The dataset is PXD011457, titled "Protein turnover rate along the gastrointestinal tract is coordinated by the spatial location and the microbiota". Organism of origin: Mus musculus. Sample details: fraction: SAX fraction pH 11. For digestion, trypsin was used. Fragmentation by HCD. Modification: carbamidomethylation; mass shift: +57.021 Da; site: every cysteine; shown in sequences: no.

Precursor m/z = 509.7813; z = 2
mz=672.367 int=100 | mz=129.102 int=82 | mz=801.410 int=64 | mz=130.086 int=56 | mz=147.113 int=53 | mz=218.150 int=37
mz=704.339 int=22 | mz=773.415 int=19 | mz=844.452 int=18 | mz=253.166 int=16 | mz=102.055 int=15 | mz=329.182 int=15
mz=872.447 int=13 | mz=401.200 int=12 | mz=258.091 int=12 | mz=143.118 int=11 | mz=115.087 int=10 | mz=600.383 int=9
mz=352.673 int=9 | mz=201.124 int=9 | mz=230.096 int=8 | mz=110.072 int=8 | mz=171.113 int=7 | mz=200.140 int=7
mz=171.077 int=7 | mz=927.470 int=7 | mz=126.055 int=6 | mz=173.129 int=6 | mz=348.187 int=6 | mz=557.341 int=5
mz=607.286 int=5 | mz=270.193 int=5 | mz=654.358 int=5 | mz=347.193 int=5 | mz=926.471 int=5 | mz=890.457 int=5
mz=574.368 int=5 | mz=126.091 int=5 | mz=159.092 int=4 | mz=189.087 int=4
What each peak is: 102.055 imm E, 129.102 y1-H2O, 130.086 y1-NH3, 147.113 y1, 200.140 y2-H2O, 201.124 y2-NH3, 218.150 y2, 253.166 b2-NH3, 270.193 b2, 329.182 y3-H2O, 347.193 y3, 557.341 b5, 654.358 b6-H2O, 672.367 b6, 773.415 a7, 801.410 b7, 844.452 a8, 872.447 b8
Top candidate: IRSLSDEAK (prob. 99%)
Modified residues: none; Precursor error: +2.5 ppm; Explained intensity: 75%; From protein: Methylmalonyl-CoA epimerase, mitochondrial (Mcee, Q9D1I5); Organism: Mus musculus; Neutral mass: 1017.548 Da